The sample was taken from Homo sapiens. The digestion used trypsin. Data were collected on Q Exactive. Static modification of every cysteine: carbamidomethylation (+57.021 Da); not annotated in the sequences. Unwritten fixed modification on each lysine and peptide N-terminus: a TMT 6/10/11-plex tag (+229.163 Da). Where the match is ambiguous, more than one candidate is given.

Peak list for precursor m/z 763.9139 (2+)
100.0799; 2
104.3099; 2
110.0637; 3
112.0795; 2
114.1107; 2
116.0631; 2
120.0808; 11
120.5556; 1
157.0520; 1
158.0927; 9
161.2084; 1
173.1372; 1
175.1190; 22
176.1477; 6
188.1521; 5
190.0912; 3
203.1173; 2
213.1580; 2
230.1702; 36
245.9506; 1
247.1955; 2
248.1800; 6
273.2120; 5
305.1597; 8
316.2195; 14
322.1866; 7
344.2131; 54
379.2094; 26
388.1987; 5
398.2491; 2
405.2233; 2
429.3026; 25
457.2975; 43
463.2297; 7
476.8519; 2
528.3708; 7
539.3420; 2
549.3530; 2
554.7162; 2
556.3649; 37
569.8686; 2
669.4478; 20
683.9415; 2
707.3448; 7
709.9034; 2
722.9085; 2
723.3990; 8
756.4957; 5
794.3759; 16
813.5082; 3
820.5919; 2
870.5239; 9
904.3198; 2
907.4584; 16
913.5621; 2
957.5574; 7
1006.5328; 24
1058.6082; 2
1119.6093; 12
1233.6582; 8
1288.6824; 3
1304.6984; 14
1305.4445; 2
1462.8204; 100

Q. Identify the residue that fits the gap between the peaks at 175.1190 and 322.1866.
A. Here the gap is 147.0676, a match for phenylalanine (F) with its residue mass of 147.0684.

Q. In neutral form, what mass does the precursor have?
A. The calculation (m/z − 1.00728) × 2 returns 1525.813 Da.

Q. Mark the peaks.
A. 120.0808: F immonium | 158.0927: y1-NH3 | 175.1190: y1 | 213.1580: internal IV | 230.1702: intact tag | 305.1597: y2-NH3 | 316.2195: a1 | 322.1866: y2 | 344.2131: b1 | 405.2233: y3-CH4SO | 429.3026: a2 | 457.2975: b2 | 528.3708: a3 | 539.3420: b3-NH3 | 556.3649: b3 | 669.4478: b4 | 707.3448: y7-CH4SO | 794.3759: y8-CH4SO | 813.5082: b6 | 870.5239: b7 | 907.4584: y9-CH4SO | 957.5574: b8 | 1006.5328: y10-CH4SO | 1058.6082: b9 | 1119.6093: y11-CH4SO

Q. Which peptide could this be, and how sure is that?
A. NIVLSGGSTM[Oxidation]FR (secure, 99%)

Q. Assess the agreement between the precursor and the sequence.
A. The calculated value is m/z 763.9136, and the resulting error is +0.5 ppm.

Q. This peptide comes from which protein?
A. Actin-related protein 3 (ACTR3, P61158), residues 318 to 329.

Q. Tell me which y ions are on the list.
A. y1 and y2.

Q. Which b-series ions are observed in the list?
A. b1, b2, b3, b4, b6, b7, b8 and b9.